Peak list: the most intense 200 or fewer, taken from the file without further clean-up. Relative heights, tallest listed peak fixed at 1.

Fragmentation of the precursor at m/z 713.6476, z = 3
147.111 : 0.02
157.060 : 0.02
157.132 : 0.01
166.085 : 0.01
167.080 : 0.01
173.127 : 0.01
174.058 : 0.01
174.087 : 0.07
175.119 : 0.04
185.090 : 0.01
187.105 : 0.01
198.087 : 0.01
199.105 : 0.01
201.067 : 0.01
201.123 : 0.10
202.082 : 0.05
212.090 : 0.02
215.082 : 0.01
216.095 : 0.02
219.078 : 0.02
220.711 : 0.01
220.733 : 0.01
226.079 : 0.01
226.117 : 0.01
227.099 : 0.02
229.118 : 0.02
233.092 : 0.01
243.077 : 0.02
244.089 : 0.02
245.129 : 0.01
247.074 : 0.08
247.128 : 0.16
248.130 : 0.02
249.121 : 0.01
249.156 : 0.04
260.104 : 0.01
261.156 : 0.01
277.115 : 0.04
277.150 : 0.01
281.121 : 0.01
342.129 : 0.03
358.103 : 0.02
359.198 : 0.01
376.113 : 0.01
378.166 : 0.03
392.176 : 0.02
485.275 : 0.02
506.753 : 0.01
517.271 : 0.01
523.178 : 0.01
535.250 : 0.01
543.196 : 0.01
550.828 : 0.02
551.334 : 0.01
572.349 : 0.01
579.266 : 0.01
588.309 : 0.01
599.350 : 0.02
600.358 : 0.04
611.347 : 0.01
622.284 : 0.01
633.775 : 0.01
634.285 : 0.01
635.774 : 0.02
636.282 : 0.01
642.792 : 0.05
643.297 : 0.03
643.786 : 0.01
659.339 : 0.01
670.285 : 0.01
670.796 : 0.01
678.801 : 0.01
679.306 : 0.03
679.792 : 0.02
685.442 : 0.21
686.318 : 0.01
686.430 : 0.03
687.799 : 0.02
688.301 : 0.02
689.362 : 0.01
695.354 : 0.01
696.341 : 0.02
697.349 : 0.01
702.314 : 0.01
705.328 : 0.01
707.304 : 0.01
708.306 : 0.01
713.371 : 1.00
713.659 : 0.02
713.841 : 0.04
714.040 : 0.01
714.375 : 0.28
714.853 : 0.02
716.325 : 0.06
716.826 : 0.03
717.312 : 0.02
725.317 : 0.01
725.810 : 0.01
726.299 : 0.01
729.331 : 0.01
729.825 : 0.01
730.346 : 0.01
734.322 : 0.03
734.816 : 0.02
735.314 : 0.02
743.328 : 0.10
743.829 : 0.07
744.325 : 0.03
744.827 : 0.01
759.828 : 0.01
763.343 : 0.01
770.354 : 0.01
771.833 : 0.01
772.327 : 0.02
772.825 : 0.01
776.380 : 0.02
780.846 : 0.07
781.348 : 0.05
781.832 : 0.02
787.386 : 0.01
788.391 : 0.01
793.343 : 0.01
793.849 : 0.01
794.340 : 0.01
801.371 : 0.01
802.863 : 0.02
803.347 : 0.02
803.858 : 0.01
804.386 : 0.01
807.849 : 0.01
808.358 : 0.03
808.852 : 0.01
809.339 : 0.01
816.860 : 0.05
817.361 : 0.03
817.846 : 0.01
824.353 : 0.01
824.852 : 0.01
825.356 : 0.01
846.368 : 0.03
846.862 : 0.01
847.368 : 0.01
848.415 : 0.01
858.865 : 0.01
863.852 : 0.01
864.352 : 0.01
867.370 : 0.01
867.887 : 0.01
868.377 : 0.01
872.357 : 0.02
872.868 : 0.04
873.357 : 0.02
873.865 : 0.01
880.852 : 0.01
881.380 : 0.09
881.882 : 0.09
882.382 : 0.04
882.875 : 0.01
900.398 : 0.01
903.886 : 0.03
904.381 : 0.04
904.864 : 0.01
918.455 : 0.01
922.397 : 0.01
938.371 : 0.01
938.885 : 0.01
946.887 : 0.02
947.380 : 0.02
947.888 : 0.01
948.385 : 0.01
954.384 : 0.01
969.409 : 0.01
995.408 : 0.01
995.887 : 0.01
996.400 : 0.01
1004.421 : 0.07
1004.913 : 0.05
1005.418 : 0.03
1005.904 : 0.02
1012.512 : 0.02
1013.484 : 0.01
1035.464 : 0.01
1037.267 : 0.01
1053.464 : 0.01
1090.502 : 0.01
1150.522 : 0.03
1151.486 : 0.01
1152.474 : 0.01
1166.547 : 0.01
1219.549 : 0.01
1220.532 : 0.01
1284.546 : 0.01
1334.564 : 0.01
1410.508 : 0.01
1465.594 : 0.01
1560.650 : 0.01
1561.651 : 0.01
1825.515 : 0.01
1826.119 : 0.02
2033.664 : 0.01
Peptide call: NSPEDKRAGGEESQFEMDI
Chance of being right: 99%
Chemical formula: C87H135N25O36S; Theoretical neutral mass: 2137.9222 Da; Error: -0.6 ppm; Backbone bonds with an ion: 10 of 18; Protein match: Eukaryotic translation initiation factor 4E-binding protein 1 (EIF4EBP1, Q13541); Taxon: Homo sapiens; Neutral mass: 2137.921 Da; Order not fixed by the main ion series: N1-S2, P3-D5, K6-G10
Peak assignments:
m/z 174.087: a2
m/z 202.082: b2
m/z 229.118: y2-H2O
m/z 247.128: y2
m/z 248.130: y2 M+1
m/z 281.121: b3-H2O
m/z 342.129: internal-PED
m/z 358.103: internal-EMD-H2O
m/z 376.113: internal-EMD
m/z 378.166: y3
m/z 506.753: b10²⁺
m/z 543.196: b5
m/z 635.774: b12²⁺
m/z 670.285: b13-H2O²⁺
m/z 670.796: b13-NH3²⁺
m/z 679.306: b13²⁺
m/z 726.299: y13-NH3²⁺
m/z 734.322: b14-H2O²⁺
m/z 743.328: b14²⁺
m/z 743.829: b14²⁺ M+1
m/z 744.325: b14²⁺ M+2
m/z 744.827: b14²⁺ M+3
m/z 807.849: b15-H2O²⁺
m/z 808.358: b15-NH3²⁺
m/z 816.860: b15²⁺
m/z 817.361: b15²⁺ M+1
m/z 872.868: b16-NH3²⁺
m/z 881.380: b16²⁺
m/z 881.882: b16²⁺ M+1
m/z 882.382: b16²⁺ M+2
m/z 946.887: b17²⁺
m/z 969.409: y17²⁺
m/z 995.408: b18-H2O²⁺
m/z 995.887: b18-NH3²⁺
m/z 1004.421: b18²⁺

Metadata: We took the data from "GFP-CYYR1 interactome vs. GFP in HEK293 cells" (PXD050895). Organism of origin: Homo sapiens. Conditions of this sample: strain: HEK293; material: cell lysate; extract: GFP-Trap affinity pull-down. Proteolysis: trypsin. Instrument: Q Exactive HF-X, HCD.